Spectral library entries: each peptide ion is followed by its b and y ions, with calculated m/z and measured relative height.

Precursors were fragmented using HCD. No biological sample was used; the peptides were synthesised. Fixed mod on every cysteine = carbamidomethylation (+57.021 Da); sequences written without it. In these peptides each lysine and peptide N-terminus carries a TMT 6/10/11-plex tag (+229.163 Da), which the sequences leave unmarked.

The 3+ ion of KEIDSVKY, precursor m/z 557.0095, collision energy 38
294.218 7 b1++
358.739 36 b2++
415.281 14 b3++
472.794 100 b4++
516.310 20 b5++
539.339 21 y2
565.845 10 b6++
587.428 4 b1
638.407 5 y3
716.471 3 b2
725.440 40 y4
840.466 18 y5
944.582 9 b4
953.551 9 y6
1031.614 6 b5
1082.593 3 y7
1130.682 4 b6

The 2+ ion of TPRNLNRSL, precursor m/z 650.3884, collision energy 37
219.134 12 y2
331.218 58 b1
349.711 6 b4++
375.235 12 y3
463.274 6 b6++
485.283 38 y8++
489.278 6 y4
541.325 100 b7++
584.372 8 b3
584.841 75 b8++
602.362 13 y5
698.415 8 b4
716.405 13 y6
811.499 6 b5
925.542 10 b6
969.559 17 y8

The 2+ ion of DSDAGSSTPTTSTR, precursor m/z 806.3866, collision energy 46
175.119 61 y1
276.167 12 y2
345.197 51 b1
363.199 12 y3
432.229 13 b2
464.246 7 y4
547.256 100 b3
565.294 2 y5
618.293 27 b4
662.347 22 y6
675.315 33 b5
762.347 32 b6
849.379 22 b7
937.458 3 y9
950.426 15 b8
994.480 7 y10
1047.479 5 b9
1065.517 28 y11
1180.544 2 y12
1267.576 10 y13

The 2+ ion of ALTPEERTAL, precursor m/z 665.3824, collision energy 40
132.102 10 y1
203.139 7 y2
301.207 69 b1
414.291 64 b2
460.288 29 y4
513.793 21 b7++
515.339 100 b3
564.317 5 b8++
589.330 53 y5
599.835 7 b9++
741.434 43 b5
815.426 41 y7
870.477 23 b6
916.473 25 y8
1029.557 21 y9

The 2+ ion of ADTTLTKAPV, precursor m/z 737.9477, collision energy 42
215.139 30 y2
286.176 3 y3
301.207 31 b1
416.234 100 b2
517.282 27 b3
595.363 71 b7++
618.330 54 b4
630.882 29 b8++
643.434 17 y4
679.408 1 b9++
731.414 35 b5
744.482 18 y5
832.461 24 b6
857.566 5 y6
958.613 4 y7
1059.661 7 y8
1174.688 2 y9
1189.719 2 b7

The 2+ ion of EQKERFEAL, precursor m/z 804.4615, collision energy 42
132.102 8 y1
203.139 8 y2
359.213 100 b1
487.271 69 b2
561.329 5 y7++
565.340 52 b5++
625.359 33 y8++
635.351 94 y5
638.874 11 b6++
703.396 58 b7++
738.914 18 b8++
764.394 20 y6
844.529 11 b3
973.572 18 b4
1121.652 15 y7
1249.710 41 y8

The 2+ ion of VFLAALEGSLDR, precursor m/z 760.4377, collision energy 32
175.119 100 y1
290.146 3 y2
329.239 92 b1
403.230 3 y3
476.307 49 b2
490.262 3 y4
547.283 56 y5
589.391 42 b3
660.428 38 b4
676.326 12 y6
731.465 45 b5
789.410 15 y7
844.549 28 b6
860.447 26 y8
931.484 39 y9
973.592 33 b7
1030.613 7 b8
1044.568 24 y10
1117.646 8 b9
1191.637 70 y11
1230.729 1 b10
1345.756 27 b11

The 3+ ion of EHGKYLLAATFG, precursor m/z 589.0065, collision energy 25
223.108 57 y2
324.155 16 y3
395.193 3 y4
455.779 3 b4++
466.230 4 y5
537.311 4 b5++
593.853 26 b6++
650.395 31 b7++
685.913 51 b8++
721.432 84 b9++
771.956 100 b10++

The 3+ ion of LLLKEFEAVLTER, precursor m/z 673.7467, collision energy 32
175.119 99 y1
304.162 6 y2
343.254 44 b1
405.209 7 y3
456.338 24 b2
463.844 30 b4++
518.293 8 y4
528.365 59 b5++
569.422 15 b3
601.899 29 b6++
617.362 7 y5
666.421 82 b7++
688.399 36 y6
701.939 83 b8++
725.909 25 y10++
751.473 100 b9++
782.451 34 y11++
808.015 57 b10++
817.441 18 y7
838.993 53 y12++
858.539 23 b11++
923.061 38 b12++
964.510 32 y8
1093.552 18 y9
1450.810 5 y10

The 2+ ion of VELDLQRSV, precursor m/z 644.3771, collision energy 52
118.086 11 y1
205.118 21 y2
329.239 67 b1
361.219 13 y3
458.281 98 b2
489.278 5 y4
571.365 23 b3
602.362 20 y5
686.392 100 b4
717.389 1 y6
799.476 3 b5
830.473 2 y7
927.535 1 b6
959.516 2 y8

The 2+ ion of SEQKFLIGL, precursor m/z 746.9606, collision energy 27
302.207 1 y3
317.202 2 b1
446.245 5 b2
466.284 4 b4++
539.818 8 b5++
574.303 1 b3
596.361 48 b6++
652.903 100 b7++
681.413 20 b8++
1047.676 1 y7